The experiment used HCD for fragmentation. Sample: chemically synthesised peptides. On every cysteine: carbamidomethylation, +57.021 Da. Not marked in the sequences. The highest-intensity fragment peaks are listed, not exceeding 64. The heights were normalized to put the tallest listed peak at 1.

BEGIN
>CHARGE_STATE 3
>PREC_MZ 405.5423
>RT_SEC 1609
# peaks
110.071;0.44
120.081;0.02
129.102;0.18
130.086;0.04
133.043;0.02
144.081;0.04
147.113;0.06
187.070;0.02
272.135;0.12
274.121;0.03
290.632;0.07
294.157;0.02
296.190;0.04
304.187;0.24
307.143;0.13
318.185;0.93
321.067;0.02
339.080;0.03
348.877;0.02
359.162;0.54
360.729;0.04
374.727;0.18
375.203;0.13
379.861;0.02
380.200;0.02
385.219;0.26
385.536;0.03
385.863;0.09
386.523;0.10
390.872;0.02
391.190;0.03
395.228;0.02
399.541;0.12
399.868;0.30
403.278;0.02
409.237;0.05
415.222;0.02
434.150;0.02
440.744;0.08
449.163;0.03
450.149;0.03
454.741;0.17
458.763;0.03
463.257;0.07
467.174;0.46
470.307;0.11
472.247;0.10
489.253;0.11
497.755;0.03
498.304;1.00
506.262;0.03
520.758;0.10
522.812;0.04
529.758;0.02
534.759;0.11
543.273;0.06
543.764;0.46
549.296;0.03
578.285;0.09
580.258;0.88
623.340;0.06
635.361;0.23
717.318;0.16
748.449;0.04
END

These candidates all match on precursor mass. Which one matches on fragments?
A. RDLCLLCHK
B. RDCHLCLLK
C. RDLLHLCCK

Answer C: RDLLHLCCK.

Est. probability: 99%
Fragment annotation:
110.071 Imm-H
129.102 y1-H2O
130.086 y1-NH3
133.043 Imm-C(cam)
147.113 y1
272.135 b2
274.121 int LC
290.632 y4++
307.143 y2
318.185 b5++
321.067 int CC
359.162 y5++
374.727 b6++
385.219 b3
399.541 precursor-H2O+++
399.868 precursor-NH3+++
434.150 int LCC
449.163 y3-H2O
450.149 y3-NH3
454.741 b7++
467.174 y3
470.307 a4
472.247 y7++
498.304 b4
520.758 y8-H2O++
529.758 y8++
534.759 b8++
580.258 y4
635.361 b5
717.318 y5
748.449 b6